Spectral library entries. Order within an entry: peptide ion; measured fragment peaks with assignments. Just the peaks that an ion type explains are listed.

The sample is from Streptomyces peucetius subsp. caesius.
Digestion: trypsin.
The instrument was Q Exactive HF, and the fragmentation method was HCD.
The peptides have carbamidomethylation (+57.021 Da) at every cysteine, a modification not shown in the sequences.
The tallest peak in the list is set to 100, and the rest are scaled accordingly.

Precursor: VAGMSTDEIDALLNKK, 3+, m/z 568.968
mz 129.102, intensity 40, ann y1-H2O
mz 130.087, intensity 9, ann y1-NH3
mz 143.118, intensity 100, ann a2
mz 147.113, intensity 21, ann y1
mz 161.074, intensity 27, ann internal GM-CO
mz 171.077, intensity 19, ann internal ST-H2O
mz 171.113, intensity 52, ann b2
mz 187.071, intensity 9, ann internal DA
mz 189.069, intensity 19, ann internal GM
mz 189.087, intensity 11, ann internal ST
mz 199.181, intensity 42, ann internal LL-CO
mz 217.082, intensity 13, ann internal TD
mz 227.175, intensity 15, ann internal LL
mz 228.134, intensity 41, ann b3
mz 243.145, intensity 16, ann internal NK
mz 245.076, intensity 18, ann internal DE
mz 258.089, intensity 9, ann internal GMS-H2O
mz 275.208, intensity 12, ann y2
mz 276.101, intensity 9, ann internal GMS
mz 300.156, intensity 15, ann internal IDA
mz 389.251, intensity 33, ann y3
mz 433.157, intensity 9, ann internal STDE
mz 502.336, intensity 35, ann y4
mz 615.418, intensity 16, ann y5
mz 673.859, intensity 13, ann y12++
mz 686.456, intensity 32, ann y6
mz 767.893, intensity 11, ann y14++
mz 801.483, intensity 56, ann y7
mz 914.566, intensity 30, ann y8
mz 1043.619, intensity 22, ann y9
mz 1158.638, intensity 27, ann y10
mz 1259.676, intensity 13, ann y11
mz 1346.710, intensity 16, ann y12
Probability: 99%

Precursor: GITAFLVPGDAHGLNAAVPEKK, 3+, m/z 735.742
mz 171.113, intensity 29, ann b2
mz 254.150, intensity 60, ann b3-H2O
mz 270.109, intensity 12, ann internal PGD
mz 272.160, intensity 26, ann b3
mz 275.208, intensity 37, ann y2
mz 320.161, intensity 26, ann internal TAF
mz 325.187, intensity 30, ann b4-H2O
mz 332.199, intensity 14, ann internal AFL
mz 341.145, intensity 24, ann internal PGDA
mz 343.200, intensity 11, ann b4
mz 355.198, intensity 37, ann internal PEK
mz 356.196, intensity 15, ann internal GLNA
mz 433.246, intensity 9, ann internal ITAF
mz 462.273, intensity 9, ann a5
mz 472.258, intensity 14, ann b5-H2O
mz 478.204, intensity 15, ann internal PGDAH
mz 483.295, intensity 9, ann y4-H2O
mz 490.264, intensity 12, ann b5
mz 501.304, intensity 100, ann y4
mz 600.373, intensity 11, ann y5
mz 752.400, intensity 77, ann y15++
mz 801.935, intensity 19, ann y16++
mz 1026.594, intensity 24, ann y10
mz 1163.661, intensity 8, ann y11
mz 1503.792, intensity 21, ann y15
mz 1504.788, intensity 21, ann y15 isotope
Probability: 99%

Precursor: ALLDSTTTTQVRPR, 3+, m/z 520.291
mz 157.134, intensity 100, ann a2
mz 175.119, intensity 17, ann y1
mz 185.129, intensity 48, ann b2
mz 229.119, intensity 12, ann internal LD
mz 272.173, intensity 12, ann y2
mz 411.244, intensity 6, ann y3-NH3
mz 429.254, intensity 8, ann y7++
mz 479.775, intensity 18, ann y8++
mz 530.296, intensity 13, ann y9++
mz 564.807, intensity 8, ann y10-H2O++
mz 573.815, intensity 100, ann y10++
mz 622.324, intensity 15, ann y11-H2O++
mz 631.329, intensity 98, ann y11++
mz 638.378, intensity 7, ann y5-NH3
mz 687.870, intensity 97, ann y12++
mz 739.417, intensity 11, ann y6-NH3
mz 941.525, intensity 11, ann y8-NH3
mz 958.542, intensity 8, ann y8
Probability: 99%